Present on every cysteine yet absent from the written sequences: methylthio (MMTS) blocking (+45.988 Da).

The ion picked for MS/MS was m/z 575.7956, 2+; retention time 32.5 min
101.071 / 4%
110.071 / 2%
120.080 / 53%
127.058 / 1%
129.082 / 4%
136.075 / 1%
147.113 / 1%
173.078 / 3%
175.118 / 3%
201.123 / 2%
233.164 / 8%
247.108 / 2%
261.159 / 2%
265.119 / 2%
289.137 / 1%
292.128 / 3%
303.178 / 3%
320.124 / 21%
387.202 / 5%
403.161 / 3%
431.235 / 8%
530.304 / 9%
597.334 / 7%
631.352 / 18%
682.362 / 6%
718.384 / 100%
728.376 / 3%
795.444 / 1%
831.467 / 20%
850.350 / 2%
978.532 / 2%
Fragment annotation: 101.071 [Q immonium], 120.080 [F immonium], 175.118 [y1], 201.123 [internal IS], 233.164 [internal FI-CO], 261.159 [internal FI], 292.128 [a3], 303.178 [y2], 320.124 [b3], 431.235 [y3], 530.304 [y4], 631.352 [y5], 718.384 [y6], 831.467 [y7], 978.532 [y8]
Likeliest peptide: GDFISTVQQR
Estimated confidence: 99%
PTMs: none | Formula: C49H79N15O17 | Calculated monoisotopic mass: 1149.5778 Da | Mass error: -1.0 ppm | Bond coverage: 8 of 9 | Order taken from the database: G1-D2

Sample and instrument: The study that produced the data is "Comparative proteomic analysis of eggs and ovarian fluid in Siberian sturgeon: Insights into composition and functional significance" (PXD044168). Sample from Acipenser baerii. Comparative proteomic study of eggs and ovarian fluid collected from the same five hormonally stimulated Siberian sturgeon females in the spawning season. The aim was to characterise the protein composition of both materials and identify differentially abundant proteins and their functions. Proteins were proteolysed with trypsin. Spectra were acquired on Orbitrap Exploris 480.